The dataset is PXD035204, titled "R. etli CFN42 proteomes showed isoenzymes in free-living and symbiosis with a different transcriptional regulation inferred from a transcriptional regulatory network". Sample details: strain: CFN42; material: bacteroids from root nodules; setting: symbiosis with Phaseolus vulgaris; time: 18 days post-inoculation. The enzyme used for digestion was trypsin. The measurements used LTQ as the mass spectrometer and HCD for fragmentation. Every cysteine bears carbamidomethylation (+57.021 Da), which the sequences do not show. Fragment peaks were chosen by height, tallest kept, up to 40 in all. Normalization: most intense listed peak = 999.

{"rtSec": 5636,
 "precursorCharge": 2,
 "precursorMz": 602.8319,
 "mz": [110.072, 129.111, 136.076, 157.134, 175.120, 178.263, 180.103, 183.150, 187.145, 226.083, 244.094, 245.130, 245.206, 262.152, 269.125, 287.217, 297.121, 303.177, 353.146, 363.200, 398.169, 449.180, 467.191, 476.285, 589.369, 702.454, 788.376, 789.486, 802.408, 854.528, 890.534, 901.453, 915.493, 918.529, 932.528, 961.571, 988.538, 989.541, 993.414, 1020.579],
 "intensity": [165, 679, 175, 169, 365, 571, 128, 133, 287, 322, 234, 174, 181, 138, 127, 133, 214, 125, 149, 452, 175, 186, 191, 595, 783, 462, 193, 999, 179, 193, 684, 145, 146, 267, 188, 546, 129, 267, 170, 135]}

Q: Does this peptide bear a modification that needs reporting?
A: No reportable modification.

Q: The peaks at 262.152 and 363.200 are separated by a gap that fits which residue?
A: The spacing comes out at 101.048. That corresponds to threonine (T), residue mass 101.048.

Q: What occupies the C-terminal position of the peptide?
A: Residue: arginine (R).

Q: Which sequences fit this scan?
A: ENATSLLITSR
Est. probability: 99%
Other possibilities: none

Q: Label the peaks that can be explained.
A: y1 (175.120), y2 (262.152), y3 (363.200), y4 (476.285), y5 (589.369), y6 (702.454), y7 (789.486), y8 (890.534), y9 (961.571), b2 (244.094), b2-H2O (226.083), b3-H2O (297.121), b4-H2O (398.169)

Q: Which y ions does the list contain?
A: y1, y2, y3, y4, y5, y6, y7, y8 and y9.